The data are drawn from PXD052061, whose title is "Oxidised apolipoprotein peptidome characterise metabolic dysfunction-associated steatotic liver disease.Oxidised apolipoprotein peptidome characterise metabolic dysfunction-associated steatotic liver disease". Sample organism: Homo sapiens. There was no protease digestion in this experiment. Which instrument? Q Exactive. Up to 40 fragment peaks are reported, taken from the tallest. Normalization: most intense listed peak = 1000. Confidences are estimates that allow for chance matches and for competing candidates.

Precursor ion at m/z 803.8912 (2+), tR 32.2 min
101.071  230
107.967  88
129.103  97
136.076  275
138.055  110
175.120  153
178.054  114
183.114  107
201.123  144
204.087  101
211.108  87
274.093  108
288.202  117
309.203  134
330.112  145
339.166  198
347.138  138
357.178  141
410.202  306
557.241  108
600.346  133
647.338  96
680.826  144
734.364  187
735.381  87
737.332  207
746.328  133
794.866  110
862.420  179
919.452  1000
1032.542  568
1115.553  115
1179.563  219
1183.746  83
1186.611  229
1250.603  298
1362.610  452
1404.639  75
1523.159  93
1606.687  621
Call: EVQAM[Oxidation]LGQSTEELR
Chance of being right: 0.99
Formula: C65H111N19O26S
Precursor mass error: +0.6 ppm
Cleavages seen: 9 of 13
Taxon: Homo sapiens
Stretches of unproven order: E1-Q3, T10-E12
Peak assignments: 101.071 [Imm-Q], 175.120 [y1], 201.123 [a2], 211.108 [b2-H2O], 288.202 [y2], 339.166 [b3-H2O], 347.138 [QAM[Oxidation] internal], 357.178 [b3], 410.202 [b4-H2O], 557.241 [b5-H2O], 647.338 [y5], 680.826 [y12-H2O^2], 734.364 [y6], 862.420 [y7], 919.452 [y8], 1032.542 [y9], 1179.563 [y10], 1186.611 [y11-CH4SO], 1250.603 [y11]